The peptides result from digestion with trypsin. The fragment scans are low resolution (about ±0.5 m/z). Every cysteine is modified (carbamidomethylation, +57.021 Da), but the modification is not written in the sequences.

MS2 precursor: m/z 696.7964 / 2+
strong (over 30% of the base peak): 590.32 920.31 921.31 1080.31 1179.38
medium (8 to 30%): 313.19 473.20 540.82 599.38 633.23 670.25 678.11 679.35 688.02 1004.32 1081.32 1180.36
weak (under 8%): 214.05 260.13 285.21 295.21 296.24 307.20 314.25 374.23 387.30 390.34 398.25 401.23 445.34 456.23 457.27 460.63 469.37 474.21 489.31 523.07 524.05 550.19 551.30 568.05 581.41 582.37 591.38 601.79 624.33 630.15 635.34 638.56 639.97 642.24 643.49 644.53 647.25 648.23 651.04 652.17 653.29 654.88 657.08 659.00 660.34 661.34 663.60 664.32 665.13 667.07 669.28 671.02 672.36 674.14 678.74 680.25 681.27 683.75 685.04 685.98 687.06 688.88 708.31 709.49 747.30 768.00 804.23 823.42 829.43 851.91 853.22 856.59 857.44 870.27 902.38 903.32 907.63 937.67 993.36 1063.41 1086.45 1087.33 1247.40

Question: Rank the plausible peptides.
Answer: NVVCPDGQSECK [99%]

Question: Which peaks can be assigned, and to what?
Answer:
307.20 y2
523.07 y4
708.31 y6
920.31 y8
460.63 y8 2+
1080.31 y9
540.82 y9 2+
1179.38 y10
590.32 y10 2+
214.05 b2
313.19 b3
473.20 b4
870.27 b8
1086.45 b10
633.23 y5-H2O
902.38 y8-H2O
853.22 b8-NH3
688.02 precursor-H2O 2+
474.21 b4 isotope
524.05 y4 isotope
921.31 y8 isotope
1081.32 y9 isotope
1087.33 b10 isotope
1180.36 y10 isotope

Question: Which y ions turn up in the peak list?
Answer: y2, y4, y6, y8, y9 and y10.

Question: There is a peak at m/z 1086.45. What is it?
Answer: m/z 1086.45: b10, the first 10 residues (NVVCPDGQSE), charge 1+.